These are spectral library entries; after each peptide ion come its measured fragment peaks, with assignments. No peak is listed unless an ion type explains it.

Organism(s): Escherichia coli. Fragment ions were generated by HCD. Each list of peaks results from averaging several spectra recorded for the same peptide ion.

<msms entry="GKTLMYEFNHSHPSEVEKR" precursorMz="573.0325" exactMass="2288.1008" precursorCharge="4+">
<mz>175.119 186.123 303.213 422.729 733.859 747.400 798.380 844.451 945.432</mz>
<RelativeIntensity>55 85 55 85 42 53 46 100 68</RelativeIntensity>
<annotation>"y1" "b2" "y2" "y7 2+" "y12 2+" "y6" "y13 2+" "y7" "y15 2+"</annotation>
</msms>
Probability: 0.99